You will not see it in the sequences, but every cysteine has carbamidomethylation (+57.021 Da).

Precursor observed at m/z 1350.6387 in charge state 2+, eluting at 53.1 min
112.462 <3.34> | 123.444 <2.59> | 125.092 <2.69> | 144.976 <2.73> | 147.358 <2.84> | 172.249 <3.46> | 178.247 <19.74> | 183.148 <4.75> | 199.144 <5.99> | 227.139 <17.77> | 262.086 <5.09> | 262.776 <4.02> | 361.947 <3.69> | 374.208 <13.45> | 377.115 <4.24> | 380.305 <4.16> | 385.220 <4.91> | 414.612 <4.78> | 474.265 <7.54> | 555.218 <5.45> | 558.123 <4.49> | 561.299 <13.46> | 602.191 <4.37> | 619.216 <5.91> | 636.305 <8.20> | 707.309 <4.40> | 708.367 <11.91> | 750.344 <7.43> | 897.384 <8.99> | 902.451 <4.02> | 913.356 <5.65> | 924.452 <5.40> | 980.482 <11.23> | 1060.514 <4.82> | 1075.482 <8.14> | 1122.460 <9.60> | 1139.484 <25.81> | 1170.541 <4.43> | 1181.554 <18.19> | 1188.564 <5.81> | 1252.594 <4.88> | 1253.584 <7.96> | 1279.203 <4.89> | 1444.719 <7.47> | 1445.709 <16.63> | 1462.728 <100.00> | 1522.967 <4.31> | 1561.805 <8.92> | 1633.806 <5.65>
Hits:
1. (+26)-TVFFDNM(ox)GNAVPLASNGSQFSAQQK, probability 0.85
Theoretical neutral mass: 2699.2650 Da; Precursor mass error: -0.8 ppm; Matched intensity: 71%; Cleavages seen: 13 of 24; Order not shown by the fragments: T1-V2, F4-D5, G8-A10, P12-L13, S15-N16, G17-Q19, A22-K25
Peak annotations: y14 at 1462.73; b10 at 1139.48; y11 at 1181.55; b2 at 227.14; y14-NH3 at 1445.71; y5 at 561.30; b3 at 374.21; y6 at 708.37; y9 at 980.48; b10-NH3 at 1122.46; b7 at 897.38; y15 at 1561.81; b5 at 636.31; b10-CH4SO at 1075.48; y4 at 474.27; y14-H2O at 1444.72; b6 at 750.34; a2 at 199.14; internal-NM(ox) at 262.09; y3-H2O at 385.22; y12 at 1252.59; internal-DNM(ox) at 377.12; y18 2+ at 902.45

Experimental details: Organism of origin: Prevotella intermedia ATCC 25611 = DSM 20706. Conditions of this sample: strain: ATCC 25611. Digestion protease: trypsin. Which instrument? Orbitrap Fusion Lumos.